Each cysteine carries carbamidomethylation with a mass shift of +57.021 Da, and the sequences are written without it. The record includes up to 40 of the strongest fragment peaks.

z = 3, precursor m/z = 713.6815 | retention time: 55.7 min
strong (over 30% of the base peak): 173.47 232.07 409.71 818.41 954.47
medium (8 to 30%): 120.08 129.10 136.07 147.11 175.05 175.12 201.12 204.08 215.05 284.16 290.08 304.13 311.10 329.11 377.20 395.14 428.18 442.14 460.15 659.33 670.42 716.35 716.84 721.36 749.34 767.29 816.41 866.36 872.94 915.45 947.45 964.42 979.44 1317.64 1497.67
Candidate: ACYLSLNPQKDETLETEK
Probability correct: 90%
Also possible: none
Mods: only the fixed ones | Chemical formula: C91H147N23O34S | Calculated monoisotopic mass: 2138.0202 Da | Precursor error: +1.2 ppm | Backbone bonds with an ion: 7 of 17 | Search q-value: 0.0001 | Observed mass: 2138.023 Da | Residues the ladder does not order: A1-C2, S5-L6, P8-E15, T16-E17
Peak assignments:
y1 147.11
y3 377.20
y11 1317.64
y11(2+) 659.33
y12(2+) 716.35
y14(2+) 816.41
y15(2+) 872.94
y16(2+) 954.47
b2 232.07
b3 395.14
y1-H2O 129.10
a2 204.08
Imm-Y 136.07

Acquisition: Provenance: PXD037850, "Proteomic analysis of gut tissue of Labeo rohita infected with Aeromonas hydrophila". Source organism: Labeo rohita. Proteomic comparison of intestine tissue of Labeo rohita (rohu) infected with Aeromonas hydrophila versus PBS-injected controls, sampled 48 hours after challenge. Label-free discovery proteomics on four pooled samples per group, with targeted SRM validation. Conditions of this sample: material: intestine tissue; treatment: vehicle (PBS injection); time: 48 hours post infection. The protease here was trypsin. Instrument and fragmentation method: Orbitrap Fusion, HCD.